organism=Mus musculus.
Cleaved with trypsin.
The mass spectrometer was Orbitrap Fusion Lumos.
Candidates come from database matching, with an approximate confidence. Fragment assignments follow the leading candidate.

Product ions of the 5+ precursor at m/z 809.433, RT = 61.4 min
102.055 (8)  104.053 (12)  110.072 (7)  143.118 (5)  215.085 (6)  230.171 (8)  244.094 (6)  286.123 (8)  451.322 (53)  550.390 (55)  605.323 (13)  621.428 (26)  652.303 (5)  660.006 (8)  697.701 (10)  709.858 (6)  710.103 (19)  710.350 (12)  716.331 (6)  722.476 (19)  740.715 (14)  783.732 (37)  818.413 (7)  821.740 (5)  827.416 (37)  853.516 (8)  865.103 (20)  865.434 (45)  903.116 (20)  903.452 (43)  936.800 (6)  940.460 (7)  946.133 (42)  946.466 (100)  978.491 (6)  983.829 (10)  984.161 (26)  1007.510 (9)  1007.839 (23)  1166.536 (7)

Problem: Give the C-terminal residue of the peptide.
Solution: K (lysine).

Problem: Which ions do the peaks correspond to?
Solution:
* 451.322 = y1 +K[+304.2071]
* 550.390 = y2 +V
* 621.428 = y3 +A
* 722.476 = y4 +T
* 853.516 = y5 +M
* 605.323 = b3 +[+304.2071]-GQD
* 1166.536 = b8
* 652.303 = b9 2+ +H
* 716.331 = b10 2+ +Q
* 660.006 = b12 3+ +NK[+304.2071]
* 697.701 = b13 3+ +L
* 740.715 = b14 3+ +E
* 783.732 = b15 3+ +E
* 827.416 = b16 3+ +M
* 865.103 = b17 3+ +I
* 903.116 = b18 3+ +N
* 946.133 = b19 3+ +E
* 983.829 = b20 3+ +L
* 1007.510 = b21 3+ +A
* 244.094 = internal QD
* 102.055 = Imm-E
* 104.053 = Imm-M
* 110.072 = Imm-H
* 865.434 = b17 3+ isotope
* 903.452 = b18 3+ isotope
* 946.466 = b19 3+ isotope
* 984.161 = b20 3+ isotope
* 1007.839 = b21 3+ isotope

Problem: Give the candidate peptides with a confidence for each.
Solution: [+304.2071]-GQDMETEAHQNK[+304.2071]LEEMINELAVAMTAVK[+304.2071]
Estimated confidence: 99%
Alternatives: n/a

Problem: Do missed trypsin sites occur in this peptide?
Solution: Cleavage was missed after K12, for a total of 1.

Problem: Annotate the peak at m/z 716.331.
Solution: The ion b10 2+ accounts for m/z 716.331: the first 10 residues (GQDMETEAHQ), charge 2+.

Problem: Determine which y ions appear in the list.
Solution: y1, y2, y3, y4 and y5.

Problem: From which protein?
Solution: Transmembrane emp24 domain-containing protein 2 (Tmed2, Q9R0Q3), residues 118 to 145.